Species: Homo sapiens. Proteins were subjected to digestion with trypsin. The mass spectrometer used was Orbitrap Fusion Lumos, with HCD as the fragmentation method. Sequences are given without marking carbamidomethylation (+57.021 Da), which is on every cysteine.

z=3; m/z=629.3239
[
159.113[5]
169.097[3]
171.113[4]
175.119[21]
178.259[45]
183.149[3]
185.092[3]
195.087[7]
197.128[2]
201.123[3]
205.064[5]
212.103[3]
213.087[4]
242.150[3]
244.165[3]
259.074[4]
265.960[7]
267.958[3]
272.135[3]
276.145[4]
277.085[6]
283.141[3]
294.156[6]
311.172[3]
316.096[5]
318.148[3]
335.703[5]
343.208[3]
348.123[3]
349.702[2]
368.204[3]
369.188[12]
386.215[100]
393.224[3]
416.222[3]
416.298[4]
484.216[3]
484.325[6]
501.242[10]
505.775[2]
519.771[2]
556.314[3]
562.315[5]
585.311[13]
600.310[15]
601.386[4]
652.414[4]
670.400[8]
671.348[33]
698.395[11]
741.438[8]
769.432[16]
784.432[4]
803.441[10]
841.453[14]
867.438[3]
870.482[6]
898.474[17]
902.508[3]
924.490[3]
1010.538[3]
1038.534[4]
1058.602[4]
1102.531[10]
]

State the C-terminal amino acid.
That is arginine (R).

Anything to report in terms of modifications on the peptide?
Yes, modified as follows: oxidation on M9.

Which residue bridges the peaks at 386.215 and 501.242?
Spacing 115.027 -> aspartate (D), residue mass 115.027.

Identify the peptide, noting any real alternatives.
SVRQNLAEM[Oxidation]GLAVDPNR
Certainty: confident, 99%

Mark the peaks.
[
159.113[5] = a2
169.097[3] = b2-H2O
171.113[4] = int GL
175.119[21] = y1
178.259[45] = unassigned
183.149[3] = unassigned
185.092[3] = int DP-CO
195.087[7] = unassigned
197.128[2] = unassigned
201.123[3] = unassigned
205.064[5] = int M[Oxidation]G
212.103[3] = int PN
213.087[4] = int DP
242.150[3] = int GLA
244.165[3] = unassigned
259.074[4] = int EM[Oxidation]-H2O
265.960[7] = unassigned
267.958[3] = unassigned
272.135[3] = y2-NH3
276.145[4] = unassigned
277.085[6] = int EM[Oxidation]
283.141[3] = unassigned
294.156[6] = unassigned
311.172[3] = unassigned
316.096[5] = unassigned
318.148[3] = int M[Oxidation]GL
335.703[5] = unassigned
343.208[3] = b3
348.123[3] = int AEM[Oxidation]
349.702[2] = b6++
368.204[3] = y3-H2O
369.188[12] = y3-NH3
386.215[100] = y3
393.224[3] = unassigned
416.222[3] = unassigned
416.298[4] = unassigned
484.216[3] = y4-NH3
484.325[6] = unassigned
501.242[10] = y4
505.775[2] = unassigned
519.771[2] = unassigned
556.314[3] = unassigned
562.315[5] = unassigned
585.311[13] = b5
600.310[15] = y5
601.386[4] = unassigned
652.414[4] = unassigned
670.400[8] = a6
671.348[33] = y6
698.395[11] = b6
741.438[8] = a7
769.432[16] = b7
784.432[4] = y7
803.441[10] = unassigned
841.453[14] = y8
867.438[3] = unassigned
870.482[6] = a8
898.474[17] = b8
902.508[3] = unassigned
924.490[3] = y9-CH4SO
1010.538[3] = unassigned
1038.534[4] = b10-CH4SO
1058.602[4] = unassigned
1102.531[10] = b10
]

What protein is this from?
Nucleolar protein 16 (NOP16, Q9Y3C1), residues 48 to 64.

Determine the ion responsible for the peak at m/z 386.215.
m/z 386.215 is assigned as y3, that is, the last 3 residues (PNR), charge 1+.

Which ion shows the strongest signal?
The signal at m/z 386.215 is annotated y3: the last 3 residues (PNR), charge 1+.

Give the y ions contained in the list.
y1, y3, y4, y5, y6, y7 and y8.